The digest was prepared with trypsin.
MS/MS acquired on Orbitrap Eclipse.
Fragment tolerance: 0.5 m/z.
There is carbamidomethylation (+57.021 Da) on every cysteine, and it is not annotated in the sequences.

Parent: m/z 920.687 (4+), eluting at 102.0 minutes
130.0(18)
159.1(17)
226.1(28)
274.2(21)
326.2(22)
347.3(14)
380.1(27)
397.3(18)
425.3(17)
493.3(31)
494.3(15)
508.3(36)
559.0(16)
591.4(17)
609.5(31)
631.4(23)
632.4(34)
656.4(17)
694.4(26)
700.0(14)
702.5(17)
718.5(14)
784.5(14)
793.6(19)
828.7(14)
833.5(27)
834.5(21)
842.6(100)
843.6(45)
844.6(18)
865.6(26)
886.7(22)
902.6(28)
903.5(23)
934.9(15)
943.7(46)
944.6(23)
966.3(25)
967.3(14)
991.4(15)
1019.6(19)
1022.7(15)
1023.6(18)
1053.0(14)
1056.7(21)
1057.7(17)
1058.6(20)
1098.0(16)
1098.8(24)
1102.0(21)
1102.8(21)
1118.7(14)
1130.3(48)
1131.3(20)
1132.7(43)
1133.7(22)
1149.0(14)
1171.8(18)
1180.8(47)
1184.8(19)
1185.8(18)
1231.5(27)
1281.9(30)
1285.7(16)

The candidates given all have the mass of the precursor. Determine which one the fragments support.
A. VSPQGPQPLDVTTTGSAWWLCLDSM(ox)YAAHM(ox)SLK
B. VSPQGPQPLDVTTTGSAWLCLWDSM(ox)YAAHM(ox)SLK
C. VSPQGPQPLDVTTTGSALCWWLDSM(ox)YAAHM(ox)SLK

C, sequence VSPQGPQPLDVTTTGSALCWWLDSM(ox)YAAHM(ox)SLK. The number of matched b and y ions is 17 for A, 16 for B and 19 for C.

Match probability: 99%
Peaks accounted for: y3 (347.3); y5 (631.4); y6 (702.5); y11 (1285.7); y16^2 (1022.7); y18^2 (1102.0); y19^2 (1130.3); y20^2 (1180.8); y21^2 (1231.5); y22^2 (1281.9); b7 (694.4); b10 (1019.6); b11 (1118.7); y1-17 (130.0); b21-18^2 (1132.7); imm. W (159.1)